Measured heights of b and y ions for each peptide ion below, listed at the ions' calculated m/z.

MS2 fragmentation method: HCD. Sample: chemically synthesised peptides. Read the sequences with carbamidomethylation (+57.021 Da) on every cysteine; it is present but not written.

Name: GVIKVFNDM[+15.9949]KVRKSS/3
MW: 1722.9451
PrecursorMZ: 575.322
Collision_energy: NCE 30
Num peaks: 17
106.050 5 y1
157.097 15 b2
193.082 29 y2
270.181 8 b3
426.242 54 y7^2
477.278 11 y4
497.345 18 b5
540.777 7 y9^2
574.810 50 b10^2
576.346 20 y5
614.311 39 y10^2
663.845 100 y11^2
704.441 6 y6
727.893 86 y12^2
784.435 58 y13^2
851.477 7 y7
873.483 21 b8

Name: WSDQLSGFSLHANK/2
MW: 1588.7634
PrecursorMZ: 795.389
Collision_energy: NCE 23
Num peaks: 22
147.113 11 y1
261.156 17 y2
274.119 12 b2
332.193 28 y3
389.146 15 b3
469.252 23 y4
517.204 14 b4
582.336 8 y5
601.320 17 y11^2
630.288 44 b5
658.833 35 y12^2
669.368 25 y6
702.349 34 y13^2
816.436 17 y7
873.458 32 y8
960.490 100 y9
1073.574 41 y10
1201.632 11 y11
1258.585 22 b11
1316.659 20 y12
1329.622 13 b12
1443.665 8 b13

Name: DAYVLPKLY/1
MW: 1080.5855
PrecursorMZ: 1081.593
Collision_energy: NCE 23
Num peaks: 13
295.165 1 y2
350.135 5 b3
423.260 1 y3
449.203 19 b4
520.313 100 y4
562.287 13 b5
633.397 15 y5
659.340 3 b6
732.465 4 y6
787.435 3 b7
895.529 2 y7
900.519 44 b8
966.566 4 y8

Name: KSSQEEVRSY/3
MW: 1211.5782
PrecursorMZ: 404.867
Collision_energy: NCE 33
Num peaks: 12
182.081 17 y1
216.134 14 b2
269.113 10 y2
303.166 14 b3
327.166 3 y5^2
425.214 54 y3
431.225 10 b4
524.283 100 y4
560.267 11 b5
653.325 51 y5
689.310 4 b6
782.368 13 y6

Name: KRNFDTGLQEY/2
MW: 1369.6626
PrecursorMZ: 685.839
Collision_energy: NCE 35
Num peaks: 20
182.081 100 y1
285.203 11 b2
311.124 5 y2
331.174 7 b5^2
381.698 4 b6^2
399.246 8 b3
410.209 28 b7^2
439.182 6 y3
466.751 42 b8^2
530.780 40 b9^2
546.315 11 b4
595.302 22 b10^2
661.342 98 b5
710.336 2 y6
762.389 13 b6
819.411 87 b7
932.495 99 b8
1060.553 48 b9
1189.596 10 b10
1242.575 2 y10

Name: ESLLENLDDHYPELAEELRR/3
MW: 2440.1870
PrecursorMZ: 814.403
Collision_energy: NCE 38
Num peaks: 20
175.119 53 y1
217.082 31 b2
330.166 23 b3
443.759 12 y7^2
444.304 8 y3
556.807 28 y9^2
573.347 5 y4
638.338 21 y10^2
702.389 3 y5
706.868 100 y11^2
764.381 45 y12^2
773.426 3 y6
821.895 22 y13^2
878.437 10 y14^2
886.510 7 y7
935.458 23 y15^2
999.979 22 y16^2
1056.521 9 y17^2
1112.606 31 y9
1275.669 4 y10

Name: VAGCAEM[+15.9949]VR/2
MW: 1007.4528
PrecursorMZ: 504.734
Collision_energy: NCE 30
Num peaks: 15
171.113 50 b2
175.119 10 y1
228.134 9 b3
274.187 4 y2
388.165 3 b4
391.170 21 y6^2
419.681 11 y7^2
421.223 8 y3
455.199 11 y8^2
550.265 28 y4
621.302 65 y5
735.280 1 b7
781.333 16 y6
838.355 100 y7
909.392 34 y8

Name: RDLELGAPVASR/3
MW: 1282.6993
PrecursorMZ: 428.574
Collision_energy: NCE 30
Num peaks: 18
175.119 8 y1
257.635 1 b4^2
262.151 3 y2
265.158 72 y5^2
272.135 3 b2
300.677 1 y6^2
314.177 3 b5^2
333.188 40 y3
342.687 2 b6^2
385.219 5 b3
432.257 34 y4
514.262 47 b4
529.309 100 y5
600.346 5 y6
627.346 5 b5
657.368 15 y7
684.367 77 b6
755.405 35 b7

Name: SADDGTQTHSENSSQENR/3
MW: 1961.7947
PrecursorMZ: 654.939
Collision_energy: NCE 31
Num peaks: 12
159.076 42 b2
274.103 11 b3
289.162 6 y2
594.255 8 y10^2
633.295 6 y5
759.332 11 y13^2
787.843 23 y14^2
845.357 31 y15^2
902.870 100 y16^2
938.389 9 y17^2
963.413 12 y8
1050.445 15 y9

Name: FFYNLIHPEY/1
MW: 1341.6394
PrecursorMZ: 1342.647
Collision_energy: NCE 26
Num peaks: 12
408.177 5 y3
545.235 35 y4
572.250 3 b4
658.320 5 y5
685.334 14 b5
771.404 2 y6
798.419 14 b6
885.446 2 y7
935.477 100 b7
1032.530 2 b8
1048.510 2 y8
1161.573 9 b9

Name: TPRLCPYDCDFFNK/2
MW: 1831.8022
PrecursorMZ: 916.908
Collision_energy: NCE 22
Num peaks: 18
147.113 12 y1
261.156 55 y2
408.224 25 y3
555.293 73 y4
628.324 35 b5
713.300 13 b11^2
786.834 36 b12^2
817.858 33 y12^2
830.350 76 y6
843.856 35 b13^2
866.385 13 y13^2
888.440 21 b7
1003.467 100 b8
1205.493 21 y9
1278.524 63 b10
1365.524 11 y10
1425.593 40 b11
1572.661 43 b12